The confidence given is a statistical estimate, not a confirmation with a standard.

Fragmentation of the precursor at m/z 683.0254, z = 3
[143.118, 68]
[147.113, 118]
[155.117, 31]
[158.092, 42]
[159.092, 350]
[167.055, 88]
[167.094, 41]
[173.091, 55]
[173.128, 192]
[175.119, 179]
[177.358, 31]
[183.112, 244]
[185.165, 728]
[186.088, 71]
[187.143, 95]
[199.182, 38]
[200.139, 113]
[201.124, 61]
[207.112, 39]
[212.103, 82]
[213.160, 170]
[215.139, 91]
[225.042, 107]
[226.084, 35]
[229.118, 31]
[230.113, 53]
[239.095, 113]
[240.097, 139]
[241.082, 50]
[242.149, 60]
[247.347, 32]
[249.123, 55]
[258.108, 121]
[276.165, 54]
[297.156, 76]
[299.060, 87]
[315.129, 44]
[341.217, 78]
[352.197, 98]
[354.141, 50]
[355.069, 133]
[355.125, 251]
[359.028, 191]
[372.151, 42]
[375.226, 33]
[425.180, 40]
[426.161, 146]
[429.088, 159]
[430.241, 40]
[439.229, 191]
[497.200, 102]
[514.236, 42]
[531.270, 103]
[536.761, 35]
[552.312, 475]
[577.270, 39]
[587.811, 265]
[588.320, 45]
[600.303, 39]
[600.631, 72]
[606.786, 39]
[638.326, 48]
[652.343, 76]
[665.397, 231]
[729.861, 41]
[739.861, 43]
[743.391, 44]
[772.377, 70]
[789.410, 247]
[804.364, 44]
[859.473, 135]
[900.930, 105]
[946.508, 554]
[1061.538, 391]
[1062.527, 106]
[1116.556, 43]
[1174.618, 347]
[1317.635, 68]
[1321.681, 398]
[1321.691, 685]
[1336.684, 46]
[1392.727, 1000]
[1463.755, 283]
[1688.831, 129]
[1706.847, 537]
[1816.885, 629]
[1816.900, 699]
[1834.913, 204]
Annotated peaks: y11 = 1392.727, a2 = 185.165, y15-H2O = 1816.900, y10 = 1321.691, y7 = 946.508, y14 = 1706.847, y4 = 552.312, y8 = 1061.538, y9 = 1174.618, y12 = 1463.755, y9++ = 587.811, y13++ = 789.410, y5 = 665.397, y15 = 1834.913, y3 = 439.229, y1 = 175.119, b2 = 213.160, internal QE-H2O = 240.097, y6 = 859.473, y14-H2O = 1688.831, internal QE = 258.108, y8++ = 531.270, b3 = 341.217, y10-H2O++ = 652.343, internal NA = 186.088, internal LD-CO = 201.124, internal IQ = 242.149, y2 = 276.165, internal QE-CO = 230.113, internal QEN-H2O = 354.141, internal ENA = 315.129, b13-NH3++ = 739.861, internal QEN = 372.151, y1-NH3 = 158.092, y6++ = 430.241, internal LD = 229.118
Suggested sequence: VIQENAAFLDSH(cam)IIYTR (0.90)
Molecular formula: C92H143N25O28
Precursor error: +0.5 ppm
Cleavages seen: 15 of 16
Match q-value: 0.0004
Precursor neutral mass: 2046.054 Da
Residues the ladder does not order: V1-I2

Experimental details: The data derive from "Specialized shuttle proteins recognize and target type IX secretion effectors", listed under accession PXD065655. The sample analysed here came from Flavobacterium johnsoniae. Conditions of this sample: strain: CJ1827 (streptomycin-resistant derivative of ATCC 17061); material: cell lysate; medium: Casitone Yeast Extract (CYE); extract: anti-GFP co-immunoprecipitation after DSSO cross-linking. The peptides come from proteins digested with trypsin. Spectra from Q Exactive Plus. Peaks come from MaxQuant's processed lists, in which most multiply charged fragments are given as 1+.